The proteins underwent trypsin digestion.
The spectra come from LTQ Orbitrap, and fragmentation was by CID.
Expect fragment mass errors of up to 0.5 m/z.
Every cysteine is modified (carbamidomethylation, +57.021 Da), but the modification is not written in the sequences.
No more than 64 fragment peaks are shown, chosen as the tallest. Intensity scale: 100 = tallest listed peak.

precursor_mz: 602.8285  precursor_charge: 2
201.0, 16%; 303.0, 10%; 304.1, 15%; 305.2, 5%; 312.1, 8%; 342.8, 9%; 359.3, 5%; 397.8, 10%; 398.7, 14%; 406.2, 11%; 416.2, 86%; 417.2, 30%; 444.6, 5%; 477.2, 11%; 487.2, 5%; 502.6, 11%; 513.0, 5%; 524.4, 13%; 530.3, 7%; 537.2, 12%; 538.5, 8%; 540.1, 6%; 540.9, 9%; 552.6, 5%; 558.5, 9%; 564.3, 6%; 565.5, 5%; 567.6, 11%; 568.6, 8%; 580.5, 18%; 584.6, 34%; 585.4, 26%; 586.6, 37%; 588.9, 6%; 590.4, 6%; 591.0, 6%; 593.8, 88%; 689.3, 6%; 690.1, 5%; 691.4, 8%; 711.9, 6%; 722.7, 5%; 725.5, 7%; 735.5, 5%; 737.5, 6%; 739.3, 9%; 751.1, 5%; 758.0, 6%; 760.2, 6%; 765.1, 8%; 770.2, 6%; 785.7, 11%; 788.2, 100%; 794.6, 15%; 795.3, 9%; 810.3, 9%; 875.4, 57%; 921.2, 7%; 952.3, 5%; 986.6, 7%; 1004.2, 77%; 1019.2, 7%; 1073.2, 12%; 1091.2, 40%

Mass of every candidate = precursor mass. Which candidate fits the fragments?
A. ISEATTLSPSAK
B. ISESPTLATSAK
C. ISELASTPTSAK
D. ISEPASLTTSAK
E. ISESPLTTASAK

B; ISESPTLATSAK. A count of matched b and y ions gives 6 for A, 12 for B, 9 for C, 8 for D and 10 for E.

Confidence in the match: 99%
Peak annotations: b2 (201.0), b3-H2O (312.1), y4 (406.2), y5 (477.2), y10++ (502.6), y11-H2O++ (537.2), y6 (590.4), p-H2O++ (593.8), y7 (691.4), y8-H2O (770.2), y8 (788.2), y9 (875.4), y10 (1004.2), y11 (1091.2)